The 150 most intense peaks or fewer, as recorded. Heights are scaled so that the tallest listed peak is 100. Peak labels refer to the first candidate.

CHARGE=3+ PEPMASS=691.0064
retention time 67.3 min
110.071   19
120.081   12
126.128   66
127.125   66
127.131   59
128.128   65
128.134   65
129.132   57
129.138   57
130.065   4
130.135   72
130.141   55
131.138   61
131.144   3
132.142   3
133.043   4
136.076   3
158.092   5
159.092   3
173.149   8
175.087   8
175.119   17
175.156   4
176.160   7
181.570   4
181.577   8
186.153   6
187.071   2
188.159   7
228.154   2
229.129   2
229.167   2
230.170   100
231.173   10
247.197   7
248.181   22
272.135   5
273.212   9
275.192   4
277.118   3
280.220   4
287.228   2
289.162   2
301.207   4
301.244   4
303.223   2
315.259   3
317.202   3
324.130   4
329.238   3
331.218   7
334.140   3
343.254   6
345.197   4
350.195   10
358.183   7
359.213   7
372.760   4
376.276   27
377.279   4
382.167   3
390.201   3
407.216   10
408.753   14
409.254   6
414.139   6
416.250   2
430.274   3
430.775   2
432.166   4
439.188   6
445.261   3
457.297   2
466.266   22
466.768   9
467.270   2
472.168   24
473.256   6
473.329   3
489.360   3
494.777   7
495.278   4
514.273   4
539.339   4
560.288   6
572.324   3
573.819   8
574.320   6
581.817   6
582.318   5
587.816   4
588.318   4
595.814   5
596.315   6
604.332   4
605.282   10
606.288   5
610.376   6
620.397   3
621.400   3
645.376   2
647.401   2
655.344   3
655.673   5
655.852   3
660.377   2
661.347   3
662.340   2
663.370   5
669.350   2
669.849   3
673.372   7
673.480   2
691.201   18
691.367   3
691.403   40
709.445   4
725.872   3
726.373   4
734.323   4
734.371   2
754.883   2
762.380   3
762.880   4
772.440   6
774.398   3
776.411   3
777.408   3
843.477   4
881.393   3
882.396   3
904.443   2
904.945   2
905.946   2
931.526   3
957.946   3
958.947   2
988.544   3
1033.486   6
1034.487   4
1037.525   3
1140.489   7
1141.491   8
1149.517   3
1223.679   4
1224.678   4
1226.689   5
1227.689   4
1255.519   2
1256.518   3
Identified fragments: [(175.12, "y1"), (289.16, "y2"), (605.28, "y5"), (734.32, "y6"), (881.39, "y7"), (1140.49, "y9"), (1255.52, "y10"), (408.75, "b3(2+)"), (931.53, "b4"), (466.27, "b4(2+)"), (988.54, "b5"), (494.78, "b5(2+)"), (595.81, "b6(2+)"), (669.35, "b7(2+)"), (762.38, "b9(2+)"), (158.09, "y1-NH3"), (272.14, "y2-NH3"), (432.17, "y3-NH3"), (673.48, "a2"), (120.08, "F immonium"), (133.04, "C(cam) immonium"), (159.09, "W immonium"), (230.17, "tag ion"), (126.13, "reporter"), (127.13, "reporter"), (127.13, "reporter"), (128.13, "reporter"), (128.13, "reporter"), (129.13, "reporter"), (129.14, "reporter"), (130.14, "reporter"), (130.14, "reporter"), (131.14, "reporter"), (131.14, "reporter"), (132.14, "reporter 13C"), (231.17, "tag ion 13C"), (409.25, "b3(2+) 13C"), (466.77, "b4(2+) 13C"), (467.27, "b4(2+) 13C2"), (495.28, "b5(2+) 13C"), (596.32, "b6(2+) 13C"), (606.29, "y5 13C"), (669.85, "b7(2+) 13C"), (762.88, "b9(2+) 13C"), (882.40, "y7 13C"), (1141.49, "y9 13C"), (1256.52, "y10 13C")]
Putative peptide: (tmt)-K(tmt)NDDGW(ox)FEGVC(cam)NR
Chance of being right: 90%
PTMs: a TMT 6/10/11-plex tag on the N-terminus, a TMT 6/10/11-plex tag on K1, oxidation on W6 and carbamidomethylation on C11
Molecular formula: C83[13C]8H137N23[15N]2O28S
Precursor error: -1.0 ppm
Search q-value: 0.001
Measured neutral mass: 2069.997 Da

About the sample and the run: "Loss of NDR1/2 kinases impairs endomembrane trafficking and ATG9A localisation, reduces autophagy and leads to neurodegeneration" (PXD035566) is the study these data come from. Sample source (organism): Mus musculus. Conditions of this sample: strain: C57BL/6J background; material: hippocampus; time: postnatal day 20; extract: total proteome (phospho-enrichment flow-through), high-pH reversed-phase fraction; tmt mix: 5 control and 5 Ndr1/2 double knockout hippocampi; fraction: high-pH fraction 4. Enzyme used for proteolysis: trypsin. The spectra come from Orbitrap Eclipse, and fragmentation was by HCD.